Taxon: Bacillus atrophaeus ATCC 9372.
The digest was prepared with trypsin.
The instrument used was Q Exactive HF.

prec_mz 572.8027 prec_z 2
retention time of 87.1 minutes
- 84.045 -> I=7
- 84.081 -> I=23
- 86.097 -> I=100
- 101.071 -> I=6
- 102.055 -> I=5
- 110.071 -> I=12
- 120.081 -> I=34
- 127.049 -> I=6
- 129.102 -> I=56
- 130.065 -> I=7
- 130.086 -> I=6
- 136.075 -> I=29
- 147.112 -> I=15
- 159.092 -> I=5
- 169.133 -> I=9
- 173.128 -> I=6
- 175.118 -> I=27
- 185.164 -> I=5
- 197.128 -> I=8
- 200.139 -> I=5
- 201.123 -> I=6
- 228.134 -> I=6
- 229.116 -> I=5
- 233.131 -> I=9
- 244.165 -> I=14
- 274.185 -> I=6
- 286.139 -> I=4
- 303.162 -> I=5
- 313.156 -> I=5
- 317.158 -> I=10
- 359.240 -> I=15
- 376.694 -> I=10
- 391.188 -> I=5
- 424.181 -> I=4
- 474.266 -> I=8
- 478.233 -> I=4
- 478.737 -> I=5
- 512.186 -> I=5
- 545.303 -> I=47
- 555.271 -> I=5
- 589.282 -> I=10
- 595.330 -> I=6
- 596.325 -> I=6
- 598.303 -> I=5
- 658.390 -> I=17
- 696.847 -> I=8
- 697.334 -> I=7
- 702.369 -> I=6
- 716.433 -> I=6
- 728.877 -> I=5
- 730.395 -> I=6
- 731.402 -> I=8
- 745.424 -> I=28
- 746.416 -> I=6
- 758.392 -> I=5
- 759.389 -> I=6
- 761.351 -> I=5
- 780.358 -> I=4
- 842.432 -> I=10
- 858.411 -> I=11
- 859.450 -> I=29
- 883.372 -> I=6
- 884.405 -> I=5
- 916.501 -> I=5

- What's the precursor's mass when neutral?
  M = (m/z − 1.00728) × 2 = 1143.591 Da.

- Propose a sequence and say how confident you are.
  GDLNSIADAIR (firm)

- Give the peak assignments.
  86.10: L/I immonium, 545.30: y5+, 745.42: y7+, 175.12: y1+, 658.39: y6+, 359.24: y3+, 842.43: y8-NH3+, 474.27: y4+, 286.14: b3+

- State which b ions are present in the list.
  b3.

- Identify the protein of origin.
  Copper-exporting P-type ATPase (BATR1942_14710, A0ABN3ZDS4), residues 734 to 744.

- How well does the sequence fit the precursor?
  Calculated m/z 572.8015 implies an error of +2.1 ppm.

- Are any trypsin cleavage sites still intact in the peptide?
  Zero.